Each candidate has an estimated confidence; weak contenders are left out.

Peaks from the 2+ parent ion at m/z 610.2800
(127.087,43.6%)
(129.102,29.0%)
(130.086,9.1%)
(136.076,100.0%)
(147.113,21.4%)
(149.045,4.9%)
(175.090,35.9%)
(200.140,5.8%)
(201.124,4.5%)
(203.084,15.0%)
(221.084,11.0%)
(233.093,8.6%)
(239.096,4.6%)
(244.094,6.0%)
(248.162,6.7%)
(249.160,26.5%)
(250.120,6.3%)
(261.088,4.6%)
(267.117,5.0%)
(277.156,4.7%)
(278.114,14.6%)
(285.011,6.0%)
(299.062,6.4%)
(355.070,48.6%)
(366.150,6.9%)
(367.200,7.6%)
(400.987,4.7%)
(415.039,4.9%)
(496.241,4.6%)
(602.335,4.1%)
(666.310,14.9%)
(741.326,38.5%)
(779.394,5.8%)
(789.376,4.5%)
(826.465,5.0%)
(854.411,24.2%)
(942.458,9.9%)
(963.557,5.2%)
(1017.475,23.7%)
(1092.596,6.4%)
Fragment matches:
- y(1) +K, 147.113
- y(3) +GY, 367.200
- y(4) +E, 496.241
- y(6) +MN, 741.326
- y(7) +I, 854.411
- y(8) +Y, 1017.475
- b(2) +AM, 203.084
- b(3) +Y, 366.150
- y(1)-H2O, 129.102
- y(1)-NH3, 130.086
- a(2), 175.090
- internal-NE, 244.094
- internal-YI-CO, 249.160
- internal-YI, 277.156
- Y immonium, 136.076
Peptide: AMYIMNEGYK
Estimated confidence: 99%
Mods: none; Intensity explained: 59%; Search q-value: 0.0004; Precursor neutral mass: 1218.545 Da

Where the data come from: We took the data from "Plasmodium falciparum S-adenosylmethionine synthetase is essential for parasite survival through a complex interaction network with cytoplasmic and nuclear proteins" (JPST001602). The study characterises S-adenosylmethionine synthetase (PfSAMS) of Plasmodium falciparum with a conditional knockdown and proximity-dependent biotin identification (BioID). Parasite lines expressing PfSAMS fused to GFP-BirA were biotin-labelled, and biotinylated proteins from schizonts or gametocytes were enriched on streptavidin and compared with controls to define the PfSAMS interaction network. Conditions of this sample: organism: Plasmodium falciparum; strain: NF54; extract: streptavidin pull-down of biotinylated proteins; method: nanoLC-MS/MS Orbitrap Exploris 480 DDA positive mode. Proteolytic enzyme: trypsin. MS2 fragmentation method: HCD.